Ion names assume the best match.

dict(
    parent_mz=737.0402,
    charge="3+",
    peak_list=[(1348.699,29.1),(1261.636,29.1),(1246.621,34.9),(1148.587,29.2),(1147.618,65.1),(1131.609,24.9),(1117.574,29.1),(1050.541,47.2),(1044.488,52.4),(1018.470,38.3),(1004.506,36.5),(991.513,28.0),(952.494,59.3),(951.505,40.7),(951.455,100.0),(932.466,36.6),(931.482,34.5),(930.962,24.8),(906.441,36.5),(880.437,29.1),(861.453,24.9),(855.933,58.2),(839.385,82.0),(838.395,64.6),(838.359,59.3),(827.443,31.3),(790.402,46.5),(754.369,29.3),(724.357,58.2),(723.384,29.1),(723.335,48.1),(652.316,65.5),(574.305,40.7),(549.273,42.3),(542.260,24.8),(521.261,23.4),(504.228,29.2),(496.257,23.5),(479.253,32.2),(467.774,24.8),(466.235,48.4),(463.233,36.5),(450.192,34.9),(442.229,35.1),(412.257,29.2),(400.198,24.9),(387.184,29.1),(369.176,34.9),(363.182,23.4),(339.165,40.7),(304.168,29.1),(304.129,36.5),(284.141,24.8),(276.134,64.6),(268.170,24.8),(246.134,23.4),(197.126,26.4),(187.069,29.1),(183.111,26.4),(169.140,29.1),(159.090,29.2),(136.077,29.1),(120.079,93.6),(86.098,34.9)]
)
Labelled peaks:
- 86.098: Imm-L/I
- 120.079: Imm-F
- 136.077: Imm-Y
- 159.090: Imm-W
- 304.129: b3-H2O
- 412.257: internal VQLA
- 450.192: b4
- 466.235: y4
- 549.273: b5
- 574.305: y10 2+
- 652.316: y5
- 790.402: b7
- 838.395: y7
- 861.453: b8
- 951.455: y8
- 1050.541: y9
- 1261.636: y11
First choice: SSFQVQLASNPVLDAWYGAR, probability 99%
Modifications: none; Formula: C100H149N27O30; Monoisotopic mass: 2208.0964 Da; Mass error: +1.1 ppm; Share of listed intensity explained: 32%; Source protein: Actin-related protein 5 (ACTR5, Q9H9F9); Protein positions: 519-538; Organism: Homo sapiens

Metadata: Taxonomy: Homo sapiens. Experimental condition: material: induced pluripotent stem cells; strain: 32R1-P32. Proteolysis was carried out with trypsin. For these measurements the instrument was TripleTOF 5600.